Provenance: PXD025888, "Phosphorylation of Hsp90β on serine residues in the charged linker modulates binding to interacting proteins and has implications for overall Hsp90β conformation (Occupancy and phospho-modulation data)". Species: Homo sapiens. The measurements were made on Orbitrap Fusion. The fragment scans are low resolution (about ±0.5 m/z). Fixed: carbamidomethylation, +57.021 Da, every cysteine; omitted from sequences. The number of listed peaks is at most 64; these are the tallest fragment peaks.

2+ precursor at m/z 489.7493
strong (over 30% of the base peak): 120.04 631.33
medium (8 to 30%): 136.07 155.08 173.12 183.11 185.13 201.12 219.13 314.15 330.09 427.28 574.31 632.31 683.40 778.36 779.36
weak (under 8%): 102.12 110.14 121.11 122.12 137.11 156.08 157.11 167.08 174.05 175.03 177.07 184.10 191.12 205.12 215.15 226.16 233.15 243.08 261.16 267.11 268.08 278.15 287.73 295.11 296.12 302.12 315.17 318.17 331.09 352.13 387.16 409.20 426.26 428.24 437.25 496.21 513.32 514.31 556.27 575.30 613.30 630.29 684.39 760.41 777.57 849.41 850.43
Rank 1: EAFGFIER[+10.0083] (near certain, 99%)
Mods: a heavy SILAC label on R8 | Elemental formula: C39[13C]6H65N7[15N]4O13 | Mass error: -0.6 ppm | Explained intensity: 72% | Bond coverage: 7 of 7 | Organism: Homo sapiens | Neutral mass: 977.484 Da
What each peak is: 102.12 a1, 120.04 imm F, 167.08 y1-H2O, 173.12 a2, 183.11 b2-H2O, 185.13 y1, 201.12 b2, 287.73 y4^2, 296.12 y2-H2O, 314.15 y2, 330.09 b3-H2O, 387.16 b4-H2O, 409.20 y3-H2O, 427.28 y3, 428.24 y3 iso1, 556.27 y4-H2O, 574.31 y4, 575.30 y4 iso1, 613.30 y5-H2O, 631.33 y5, 632.31 y5 iso1, 760.41 y6-H2O, 778.36 y6, 779.36 y6 iso1, 849.41 y7, 850.43 y7 iso1